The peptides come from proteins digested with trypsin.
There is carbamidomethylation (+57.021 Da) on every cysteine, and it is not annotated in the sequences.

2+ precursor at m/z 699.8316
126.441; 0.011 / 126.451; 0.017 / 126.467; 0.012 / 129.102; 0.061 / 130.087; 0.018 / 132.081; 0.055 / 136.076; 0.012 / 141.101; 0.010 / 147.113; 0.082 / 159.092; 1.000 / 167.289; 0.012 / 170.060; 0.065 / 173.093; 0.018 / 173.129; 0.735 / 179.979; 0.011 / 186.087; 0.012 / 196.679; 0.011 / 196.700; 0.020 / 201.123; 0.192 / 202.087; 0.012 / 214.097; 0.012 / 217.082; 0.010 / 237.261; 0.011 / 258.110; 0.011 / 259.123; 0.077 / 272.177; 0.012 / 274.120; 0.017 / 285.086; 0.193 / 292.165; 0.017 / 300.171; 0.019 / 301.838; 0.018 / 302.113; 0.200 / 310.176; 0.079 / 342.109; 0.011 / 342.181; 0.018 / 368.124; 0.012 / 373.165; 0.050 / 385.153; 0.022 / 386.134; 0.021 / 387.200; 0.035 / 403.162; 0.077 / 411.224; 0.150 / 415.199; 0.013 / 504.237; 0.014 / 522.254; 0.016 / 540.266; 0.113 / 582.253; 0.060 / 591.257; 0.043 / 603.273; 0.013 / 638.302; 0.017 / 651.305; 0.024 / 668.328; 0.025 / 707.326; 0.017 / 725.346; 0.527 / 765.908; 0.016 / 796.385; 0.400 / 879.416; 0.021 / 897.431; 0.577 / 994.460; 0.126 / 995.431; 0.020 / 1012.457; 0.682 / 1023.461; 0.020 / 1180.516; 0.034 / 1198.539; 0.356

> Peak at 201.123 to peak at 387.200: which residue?
A gap of 186.077 fits tryptophan (W), residue mass 186.079.

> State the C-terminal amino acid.
K = lysine.

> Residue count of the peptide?
The peptide has 12 residues.

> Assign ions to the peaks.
{"147.113": "y1", "310.176": "y2", "411.224": "y3", "540.266": "y4", "668.328": "y5", "725.346": "y6", "796.385": "y7", "897.431": "y8", "1012.457": "y9", "1198.539": "y10", "201.123": "b2", "387.200": "b3", "603.273": "b5", "129.102": "y1-H2O", "130.087": "y1-NH3", "292.165": "y2-H2O", "522.254": "y4-H2O", "879.416": "y8-H2O", "995.431": "y9-NH3", "1180.516": "y10-H2O", "591.257": "y10-NH3 2+", "173.129": "a2", "173.093": "int(TA)", "186.087": "int(GQ)", "217.082": "int(DT)", "258.110": "int(QE)", "272.177": "int(LW-CO)", "274.120": "int(WD-CO)", "300.171": "int(LW)", "302.113": "int(WD)", "385.153": "int(WDT-H2O)", "403.162": "int(WDT)", "415.199": "int(LWD)", "136.076": "imm Y", "159.092": "imm W"}

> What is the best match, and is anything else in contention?
SLWDTAGQETYK [99%]

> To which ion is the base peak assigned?
Ion: imm W. m/z: 159.092. Corresponds to the immonium ion of tryptophan.